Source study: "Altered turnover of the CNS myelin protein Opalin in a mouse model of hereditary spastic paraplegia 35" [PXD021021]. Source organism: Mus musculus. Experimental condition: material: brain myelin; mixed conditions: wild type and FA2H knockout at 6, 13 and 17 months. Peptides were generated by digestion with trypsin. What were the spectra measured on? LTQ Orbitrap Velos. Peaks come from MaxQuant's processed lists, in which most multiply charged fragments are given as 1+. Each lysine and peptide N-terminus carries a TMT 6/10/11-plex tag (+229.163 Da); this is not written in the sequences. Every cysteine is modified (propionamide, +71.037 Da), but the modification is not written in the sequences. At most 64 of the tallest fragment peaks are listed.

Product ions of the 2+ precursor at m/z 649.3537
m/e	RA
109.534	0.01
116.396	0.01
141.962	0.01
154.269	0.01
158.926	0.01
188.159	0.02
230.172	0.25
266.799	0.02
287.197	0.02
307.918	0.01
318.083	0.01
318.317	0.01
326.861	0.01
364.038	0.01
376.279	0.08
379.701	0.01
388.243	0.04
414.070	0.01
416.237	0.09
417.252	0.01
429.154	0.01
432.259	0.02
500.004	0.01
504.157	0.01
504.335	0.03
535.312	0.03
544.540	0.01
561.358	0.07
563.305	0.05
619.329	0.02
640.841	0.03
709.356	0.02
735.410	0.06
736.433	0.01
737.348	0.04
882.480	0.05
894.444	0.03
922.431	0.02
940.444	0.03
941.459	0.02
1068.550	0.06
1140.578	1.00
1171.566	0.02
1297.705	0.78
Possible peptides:
1. GEFCGQK (high, 99%)
Calculated mass: 1296.6902 Da
Precursor mass error: +2.0 ppm
Matched intensity: 54%
Cleavages seen: 6 of 6
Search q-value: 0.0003
Source protein: Choline transporter-like protein 2 (Slc44a2, Q8BY89)
Location: 71-77
Neutral mass: 1296.693 Da
Residues the ladder does not order: none
Annotated peaks: whole tag = 230.172; b1 = 287.197; y1 = 376.279; a2 = 388.243; b2 = 416.237; y2 = 504.335; a3 = 535.312; y3 = 561.358; b3 = 563.305; prec-NH3(2+) = 640.841; a4 = 709.356; y4 = 735.410; b4 = 737.348; y5 = 882.480; a6 = 894.444; b6 = 922.431; prec = 1297.705